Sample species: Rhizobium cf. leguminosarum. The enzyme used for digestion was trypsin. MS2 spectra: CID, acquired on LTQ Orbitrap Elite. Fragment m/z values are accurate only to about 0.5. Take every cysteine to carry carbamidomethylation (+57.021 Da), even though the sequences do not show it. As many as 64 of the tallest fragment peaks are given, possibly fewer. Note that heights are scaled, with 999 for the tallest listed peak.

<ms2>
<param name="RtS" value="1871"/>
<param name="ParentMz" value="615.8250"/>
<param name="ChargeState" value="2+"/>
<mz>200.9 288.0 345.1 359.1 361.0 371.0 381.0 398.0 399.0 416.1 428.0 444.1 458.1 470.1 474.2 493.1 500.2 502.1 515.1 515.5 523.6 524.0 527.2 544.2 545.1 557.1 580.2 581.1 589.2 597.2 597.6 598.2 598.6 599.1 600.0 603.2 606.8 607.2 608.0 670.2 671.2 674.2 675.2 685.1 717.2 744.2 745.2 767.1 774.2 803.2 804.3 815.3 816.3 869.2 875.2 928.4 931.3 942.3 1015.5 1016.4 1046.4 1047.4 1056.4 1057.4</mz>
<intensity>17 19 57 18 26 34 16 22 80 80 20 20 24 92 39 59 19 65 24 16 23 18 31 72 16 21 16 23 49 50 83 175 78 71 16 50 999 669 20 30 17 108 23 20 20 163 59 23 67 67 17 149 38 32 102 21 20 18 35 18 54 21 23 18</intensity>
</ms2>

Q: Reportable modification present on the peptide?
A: No, none to report.

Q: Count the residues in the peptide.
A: It contains 12 residues.

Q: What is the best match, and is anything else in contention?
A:
1. QSSLAEAQAGLR, probability 99%

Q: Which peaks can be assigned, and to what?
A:
| m/z | ion |
|---|---|
| 345.1 | y3 |
| 399.0 | b4-NH3 |
| 416.1 | b4 or y4 |
| 470.1 | b5-NH3 |
| 527.2 | y5-NH3 |
| 544.2 | y5 |
| 545.1 | y5 isotope |
| 597.2 | y6-H2O |
| 598.2 | b6-H2O or y6-NH3 |
| 606.8 | precursor-H2O^2 |
| 670.2 | b7-NH3 |
| 671.2 | b7-NH3 isotope |
| 744.2 | y7 |
| 745.2 | y7 isotope |
| 815.3 | y8 or b8 |
| 869.2 | b9-NH3 |
| 928.4 | y9 |
| 1015.5 | y10 |
| 1016.4 | y10 isotope |
| 1056.4 | b11 |
| 1057.4 | b11 isotope |